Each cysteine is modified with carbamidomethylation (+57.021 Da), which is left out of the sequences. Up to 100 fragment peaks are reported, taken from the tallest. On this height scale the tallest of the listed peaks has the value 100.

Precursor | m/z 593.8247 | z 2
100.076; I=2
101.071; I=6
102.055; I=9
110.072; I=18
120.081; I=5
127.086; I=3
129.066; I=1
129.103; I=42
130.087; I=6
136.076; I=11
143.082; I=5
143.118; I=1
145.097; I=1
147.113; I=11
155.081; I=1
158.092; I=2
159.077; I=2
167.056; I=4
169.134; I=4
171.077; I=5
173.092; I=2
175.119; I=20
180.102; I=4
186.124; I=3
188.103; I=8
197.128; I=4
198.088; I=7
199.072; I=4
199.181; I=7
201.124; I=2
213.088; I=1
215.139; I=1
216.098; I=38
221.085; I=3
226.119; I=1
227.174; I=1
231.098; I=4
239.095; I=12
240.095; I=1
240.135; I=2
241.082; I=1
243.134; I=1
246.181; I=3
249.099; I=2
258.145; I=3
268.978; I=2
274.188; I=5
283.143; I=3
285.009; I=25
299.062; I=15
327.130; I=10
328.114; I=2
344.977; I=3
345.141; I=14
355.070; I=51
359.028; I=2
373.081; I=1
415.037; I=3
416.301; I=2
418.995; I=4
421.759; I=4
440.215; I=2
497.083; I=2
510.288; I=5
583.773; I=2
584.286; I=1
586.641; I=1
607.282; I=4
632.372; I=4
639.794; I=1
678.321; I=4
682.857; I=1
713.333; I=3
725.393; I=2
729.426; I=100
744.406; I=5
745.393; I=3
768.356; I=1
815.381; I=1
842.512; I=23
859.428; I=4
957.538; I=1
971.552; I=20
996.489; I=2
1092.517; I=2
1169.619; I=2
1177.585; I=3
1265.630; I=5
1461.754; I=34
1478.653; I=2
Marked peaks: 102.06 immonium E; 158.09 y1-NH3; 175.12 y1; 188.10 a2; 198.09 b2-H2O; 199.07 b2-NH3; 216.10 b2; 327.13 b3-H2O; 328.11 b3-NH3; 345.14 b3; 416.30 y3; 421.76 y7^2+; 440.22 b4-H2O; 632.37 y5; 729.43 y6; 842.51 y7; 971.55 y8
Hits:
#1 NTELPSEIKR - 99%
Modified residues: none | Calculated mass: 1185.6354 Da | Error: -0.4 ppm | Bond coverage: 6 of 9 | Source protein: Radial spoke head protein 9 homolog (Tb11.02.0140, Q386Q6) | Residues: 166-175

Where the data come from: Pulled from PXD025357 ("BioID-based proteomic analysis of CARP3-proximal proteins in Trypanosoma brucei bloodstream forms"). Sample organism: Trypanosoma brucei. The study asks which proteins lie close to the flagellar tip protein CARP3, which is needed for social motility and tsetse fly salivary gland colonization in Trypanosoma brucei. Proteins were proteolysed with trypsin. Instrument: Q Exactive. Fragment m/z values are singly charged equivalents where a charge could be assigned, and as recorded otherwise.